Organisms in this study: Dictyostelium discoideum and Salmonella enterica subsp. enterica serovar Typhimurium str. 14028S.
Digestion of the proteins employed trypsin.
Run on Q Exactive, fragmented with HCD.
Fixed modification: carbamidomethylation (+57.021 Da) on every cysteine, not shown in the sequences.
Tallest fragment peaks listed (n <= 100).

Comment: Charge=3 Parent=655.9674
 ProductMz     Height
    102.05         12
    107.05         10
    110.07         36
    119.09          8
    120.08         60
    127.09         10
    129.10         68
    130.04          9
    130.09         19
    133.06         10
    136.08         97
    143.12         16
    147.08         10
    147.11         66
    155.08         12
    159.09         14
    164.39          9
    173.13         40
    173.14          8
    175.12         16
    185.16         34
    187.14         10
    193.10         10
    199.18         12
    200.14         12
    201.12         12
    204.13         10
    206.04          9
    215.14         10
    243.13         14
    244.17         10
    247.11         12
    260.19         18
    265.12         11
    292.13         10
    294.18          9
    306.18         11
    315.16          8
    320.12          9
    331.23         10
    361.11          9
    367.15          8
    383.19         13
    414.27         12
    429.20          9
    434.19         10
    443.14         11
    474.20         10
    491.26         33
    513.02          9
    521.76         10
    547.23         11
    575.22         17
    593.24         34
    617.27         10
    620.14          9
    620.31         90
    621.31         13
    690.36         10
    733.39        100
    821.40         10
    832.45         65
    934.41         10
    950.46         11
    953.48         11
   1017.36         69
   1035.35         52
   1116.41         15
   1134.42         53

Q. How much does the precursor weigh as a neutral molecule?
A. By the relation M = (m/z − 1.00728) × 3, M is 1964.880 Da.

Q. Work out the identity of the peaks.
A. 147.11 y1 +K, 260.19 y2 +I, 331.23 y3 +A, 491.26 y4 +C, 620.31 y5 +E, 733.39 y6 +I, 832.45 y7 +V, 593.24 b4, 1035.35 b8, 1134.42 b9 +V, 617.27 b10(2+) +V, 129.10 y1-H2O, 130.09 y1-NH3, 575.22 b4-H2O, 1017.36 b8-H2O, 1116.41 b9-H2O, 102.05 a1, 265.12 a2, 215.14 internal IE-CO, 243.13 internal IE, 361.11 internal ECA, 429.20 internal DDVV, 443.14 internal PDDD, 474.20 internal IECA, 110.07 imm. H, 136.08 imm. Y

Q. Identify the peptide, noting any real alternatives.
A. EYYHPDDDVVIECAIK [high, 99%]

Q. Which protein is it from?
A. Actin-binding protein F (abpF, Q54ET6, Dictyostelium discoideum), residues 455 to 470.

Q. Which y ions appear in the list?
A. y1, y2, y3, y4, y5, y6 and y7.

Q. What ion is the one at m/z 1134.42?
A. The peak at m/z 1134.42 is the ion b9, which here means the first 9 residues (EYYHPDDDV), charge 1+.